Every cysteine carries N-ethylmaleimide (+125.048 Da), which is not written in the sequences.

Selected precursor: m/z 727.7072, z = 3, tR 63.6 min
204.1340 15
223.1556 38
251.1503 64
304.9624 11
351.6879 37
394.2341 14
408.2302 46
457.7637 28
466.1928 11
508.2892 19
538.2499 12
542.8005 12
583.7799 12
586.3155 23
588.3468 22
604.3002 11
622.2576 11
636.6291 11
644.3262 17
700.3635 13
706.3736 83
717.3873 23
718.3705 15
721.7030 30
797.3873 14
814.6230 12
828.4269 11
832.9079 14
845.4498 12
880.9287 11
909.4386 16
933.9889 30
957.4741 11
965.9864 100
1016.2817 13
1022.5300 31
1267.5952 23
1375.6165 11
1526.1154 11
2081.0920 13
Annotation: 965.9864 is y19^2+; 706.3736 is prec-64^3+; 251.1503 is b2; 408.2302 is b8^2+; 223.1556 is a2; 351.6879 is b7^2+; 1022.5300 is y20^2+; 933.9889 is y19-64^2+; 721.7030 is prec-18^3+; 457.7637 is b9^2+; 717.3873 is y7; 1267.5952 is y12; 586.3155 is b12-18^2+; 588.3468 is y6; 508.2892 is b5; 644.3262 is y19^3+; 909.4386 is y18^2+; 204.1340 is y2; 832.9079 is b16^2+; 797.3873 is b15^2+; 700.3635 is y7-17; 845.4498 is y8; 542.8005 is b11-18^2+; 583.7799 is y11^2+; 880.9287 is y17^2+; 828.4269 is y8-17; 957.4741 is y19-17^2+
Suggested sequence: HLLGSHGLVTSSM[Oxidation]QEAANKGK (99%)
Modified residues: oxidation on M13
Formula: C91H153N29O31S
Calculated mass: 2180.1008 Da
Explained intensity: 83%
Neutral mass: 2180.100 Da
Order not shown by the fragments: H6-G7, S11-M13, A17-K19, G20-K21

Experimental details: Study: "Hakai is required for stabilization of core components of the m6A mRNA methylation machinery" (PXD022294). Species sampled: Drosophila melanogaster. Protease for the digest: trypsin. These are HCD spectra acquired on Q Exactive Plus.